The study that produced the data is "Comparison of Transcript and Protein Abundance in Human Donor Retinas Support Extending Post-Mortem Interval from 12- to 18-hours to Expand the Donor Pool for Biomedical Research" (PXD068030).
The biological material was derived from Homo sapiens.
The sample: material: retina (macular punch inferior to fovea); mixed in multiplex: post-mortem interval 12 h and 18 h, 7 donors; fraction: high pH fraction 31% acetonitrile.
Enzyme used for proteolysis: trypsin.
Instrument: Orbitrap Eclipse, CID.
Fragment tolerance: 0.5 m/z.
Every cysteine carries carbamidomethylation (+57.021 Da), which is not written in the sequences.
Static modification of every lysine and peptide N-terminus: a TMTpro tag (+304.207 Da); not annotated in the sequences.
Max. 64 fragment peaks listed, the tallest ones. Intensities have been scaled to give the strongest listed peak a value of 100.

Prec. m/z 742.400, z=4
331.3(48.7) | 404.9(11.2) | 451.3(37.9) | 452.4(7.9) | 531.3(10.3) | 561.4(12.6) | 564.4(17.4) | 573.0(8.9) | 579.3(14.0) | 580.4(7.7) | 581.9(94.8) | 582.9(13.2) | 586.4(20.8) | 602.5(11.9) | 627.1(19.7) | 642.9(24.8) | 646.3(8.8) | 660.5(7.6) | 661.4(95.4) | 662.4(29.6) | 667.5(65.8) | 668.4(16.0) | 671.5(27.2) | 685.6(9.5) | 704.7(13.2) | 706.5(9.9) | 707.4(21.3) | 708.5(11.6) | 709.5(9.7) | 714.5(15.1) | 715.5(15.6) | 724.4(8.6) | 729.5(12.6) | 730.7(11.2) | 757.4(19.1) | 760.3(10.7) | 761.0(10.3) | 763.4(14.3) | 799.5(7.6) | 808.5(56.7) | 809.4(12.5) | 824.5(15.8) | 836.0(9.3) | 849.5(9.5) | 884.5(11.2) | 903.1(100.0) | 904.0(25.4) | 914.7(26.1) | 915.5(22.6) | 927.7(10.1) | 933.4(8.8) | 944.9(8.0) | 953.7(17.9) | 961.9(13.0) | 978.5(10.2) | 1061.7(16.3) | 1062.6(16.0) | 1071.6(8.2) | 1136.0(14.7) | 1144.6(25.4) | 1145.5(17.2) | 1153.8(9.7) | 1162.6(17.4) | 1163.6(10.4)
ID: LEVTWQTPSTWPDPESFPLK
Certainty: 99%
Runners-up: none in contention
Modifications: only the fixed ones
Bonds covered: 10 of 19
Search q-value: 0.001
Protein: Ciliary neurotrophic factor receptor subunit alpha (CNTFR, P26992)
Residues: 222-241
Observed mass: 2965.571 Da
Residues whose order the peaks leave open: L1-W5, P8-T10, P12-D13, P14-S16
Fragment matches: 451.3 y1; 564.4 y2; 661.4 y3; 331.3 y3^2; 808.5 y4; 404.9 y4^2; 561.4 y7^2; 667.5 y9^2; 760.3 y10^2; 903.1 y13^2; 953.7 y14^2; 933.4 b5; 1061.7 b6; 1162.6 b7; 581.9 b7^2; 724.4 b10^2; 1153.8 b17^2; 715.5 b10-H2O^2; 1144.6 b7-H2O or b17-H2O^2; 452.4 y1 isotope; 662.4 y3 isotope; 809.4 y4 isotope; 1163.6 b7 isotope